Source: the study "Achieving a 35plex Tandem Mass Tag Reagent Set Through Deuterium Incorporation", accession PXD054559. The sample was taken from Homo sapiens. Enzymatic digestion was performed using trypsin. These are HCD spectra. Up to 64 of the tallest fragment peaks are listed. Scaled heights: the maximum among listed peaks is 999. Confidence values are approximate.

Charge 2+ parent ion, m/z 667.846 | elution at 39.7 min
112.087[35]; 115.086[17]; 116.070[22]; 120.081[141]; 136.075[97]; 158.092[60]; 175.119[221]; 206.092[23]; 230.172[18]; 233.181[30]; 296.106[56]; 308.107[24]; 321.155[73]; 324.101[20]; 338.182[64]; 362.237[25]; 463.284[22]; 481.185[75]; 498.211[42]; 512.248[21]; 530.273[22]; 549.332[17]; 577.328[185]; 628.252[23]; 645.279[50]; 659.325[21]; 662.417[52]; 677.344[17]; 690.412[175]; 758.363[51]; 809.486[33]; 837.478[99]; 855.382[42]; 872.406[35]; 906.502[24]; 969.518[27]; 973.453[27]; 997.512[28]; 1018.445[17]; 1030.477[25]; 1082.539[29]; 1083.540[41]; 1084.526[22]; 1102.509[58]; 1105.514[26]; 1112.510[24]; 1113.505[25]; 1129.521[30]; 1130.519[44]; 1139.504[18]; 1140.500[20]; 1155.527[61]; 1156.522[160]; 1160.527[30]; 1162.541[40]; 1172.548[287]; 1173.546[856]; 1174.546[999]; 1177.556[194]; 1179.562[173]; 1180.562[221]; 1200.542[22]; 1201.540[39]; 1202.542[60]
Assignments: 175.119 is y1 +R, 338.182 is y2 +Y, 498.211 is y3 +C(+57.02), 645.279 is y4 +F, 758.363 is y5 +L, 872.406 is y6 +N, 973.453 is y7 +T, 362.237 is b1 +(+304.21)-G, 463.284 is b2 +T, 577.328 is b3 +N, 690.412 is b4 +L, 837.478 is b5 +F, 997.512 is b6 +C(+57.02), 158.092 is y1-NH3, 321.155 is y2-NH3, 481.185 is y3-NH3, 628.252 is y4-NH3, 855.382 is y6-NH3, 549.332 is a3, 662.417 is a4, 809.486 is a5, 969.518 is a6, 659.325 is p-NH3²⁺, 112.087 is R-NH3 immonium, 120.081 is F immonium, 136.075 is Y immonium
First choice: (+304.21)-GTNLFC(+57.02)YR (99%)
Modifications: a TMTpro tag on the N-terminus and carbamidomethylation on C6; Formula: C53[13C]7H92N14[15N]2O16S; Theoretical neutral mass: 1333.6773 Da; Intensity explained: 31%; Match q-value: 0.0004; From protein: Rhotekin (RTKN, Q9BST9); Taxon: Homo sapiens; Neutral mass: 1333.677 Da; Residues whose order the peaks leave open: none